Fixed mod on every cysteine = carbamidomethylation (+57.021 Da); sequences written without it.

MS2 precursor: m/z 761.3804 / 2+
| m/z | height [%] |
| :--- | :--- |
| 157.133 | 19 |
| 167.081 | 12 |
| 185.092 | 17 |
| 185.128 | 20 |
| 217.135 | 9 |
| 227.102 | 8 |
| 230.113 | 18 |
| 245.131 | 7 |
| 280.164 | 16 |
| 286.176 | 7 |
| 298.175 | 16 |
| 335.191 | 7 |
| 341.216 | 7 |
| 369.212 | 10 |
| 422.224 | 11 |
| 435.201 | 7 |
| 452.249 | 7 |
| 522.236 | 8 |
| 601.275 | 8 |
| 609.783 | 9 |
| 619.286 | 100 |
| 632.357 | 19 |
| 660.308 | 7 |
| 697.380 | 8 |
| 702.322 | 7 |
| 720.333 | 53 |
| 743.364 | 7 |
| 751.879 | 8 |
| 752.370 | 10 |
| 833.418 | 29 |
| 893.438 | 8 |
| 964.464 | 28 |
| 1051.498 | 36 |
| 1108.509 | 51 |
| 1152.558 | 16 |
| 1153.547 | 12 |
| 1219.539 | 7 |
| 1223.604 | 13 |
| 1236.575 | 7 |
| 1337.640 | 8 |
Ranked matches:
- ALTQGSMITPSCQK	0.90
Molecular formula: C62H108N18O22S2 | Theoretical neutral mass: 1520.7327 Da | Precursor mass error: +8.9 ppm | Share of listed intensity explained: 73% | Bonds covered: 10 of 13 | Precursor neutral mass: 1520.746 Da | Peptide ends: one end was not made by the enzyme | Order not shown by the fragments: A1-L2, C12-K14
Annotated peaks: y3 at 435.20, y4 at 522.24, y5 at 619.29, y6 at 720.33, y7 at 833.42, y8 at 964.46, y9 at 1051.50, y10 at 1108.51, y11 at 1236.58, b2 at 185.13, b3 at 286.18, y5-H2O at 601.28, y6-H2O at 702.32, y11-NH3 at 1219.54, y11-H2O^2 at 609.78, y12-H2O^2 at 660.31, a2 at 157.13, precursor-H2O^2 at 752.37, PS-H2O internal at 167.08, PS internal at 185.09, MI-CO internal at 217.14, TQ internal at 230.11, MI internal at 245.13

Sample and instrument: Run on Orbitrap Fusion ETD, fragmented with HCD. Source: synthetic peptides.